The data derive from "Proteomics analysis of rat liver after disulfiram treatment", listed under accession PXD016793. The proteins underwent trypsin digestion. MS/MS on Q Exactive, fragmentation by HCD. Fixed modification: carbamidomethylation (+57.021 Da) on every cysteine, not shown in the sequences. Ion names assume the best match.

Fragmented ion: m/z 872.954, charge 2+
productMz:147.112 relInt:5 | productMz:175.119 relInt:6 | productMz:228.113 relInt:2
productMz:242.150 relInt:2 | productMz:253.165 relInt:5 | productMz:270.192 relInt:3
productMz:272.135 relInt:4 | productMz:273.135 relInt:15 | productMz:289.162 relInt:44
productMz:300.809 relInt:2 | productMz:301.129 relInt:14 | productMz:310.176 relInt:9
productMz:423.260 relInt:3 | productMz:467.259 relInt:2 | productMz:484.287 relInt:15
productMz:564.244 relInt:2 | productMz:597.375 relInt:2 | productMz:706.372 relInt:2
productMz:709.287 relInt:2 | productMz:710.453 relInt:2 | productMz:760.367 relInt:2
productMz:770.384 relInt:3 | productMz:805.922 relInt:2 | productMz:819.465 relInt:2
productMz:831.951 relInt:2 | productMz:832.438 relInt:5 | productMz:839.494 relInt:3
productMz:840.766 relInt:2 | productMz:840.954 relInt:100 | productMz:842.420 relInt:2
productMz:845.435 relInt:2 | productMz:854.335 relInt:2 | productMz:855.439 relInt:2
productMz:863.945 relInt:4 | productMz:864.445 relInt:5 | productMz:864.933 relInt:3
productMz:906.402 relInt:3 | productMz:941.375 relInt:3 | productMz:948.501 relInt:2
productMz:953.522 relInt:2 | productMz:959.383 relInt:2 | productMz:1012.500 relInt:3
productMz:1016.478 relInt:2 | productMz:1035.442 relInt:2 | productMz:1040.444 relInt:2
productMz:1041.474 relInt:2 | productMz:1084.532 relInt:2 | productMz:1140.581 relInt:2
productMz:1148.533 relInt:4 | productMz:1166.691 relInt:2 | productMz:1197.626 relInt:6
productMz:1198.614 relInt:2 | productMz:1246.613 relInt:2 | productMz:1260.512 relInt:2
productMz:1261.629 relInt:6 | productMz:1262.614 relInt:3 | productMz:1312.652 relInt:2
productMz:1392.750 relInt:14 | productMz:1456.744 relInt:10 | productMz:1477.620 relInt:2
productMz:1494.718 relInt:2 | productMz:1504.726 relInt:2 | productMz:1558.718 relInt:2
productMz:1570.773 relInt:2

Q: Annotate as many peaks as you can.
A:
175.119,y1
289.162,y2
906.402,y7
1035.442,y8
1148.533,y9
1261.629,y10
270.192,b2
484.287,b4
597.375,b5
710.453,b6
839.494,b7
1456.744,b12
1570.773,b13
272.135,y2-NH3
1084.532,y9-CH4SO
1197.626,y10-CH4SO
1312.652,y11-CH4SO
253.165,b2-NH3
467.259,b4-NH3
1392.750,b12-CH4SO
840.954,precursor-CH4SO^2
863.945,precursor-H2O^2
864.445,precursor-NH3^2

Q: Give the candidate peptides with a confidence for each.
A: IRVDILENQLM(ox)DNR
How sure: 99%
Probably mixed in: HYGYTSYSVSDSEKEIM(ox)AEIYK, charge 3, m/z 872.73; its peaks: y1 147.112, b2 301.129, y2 310.176, y3 423.260, b8 959.383, y8 1012.500, b11 1260.512, y13 1558.718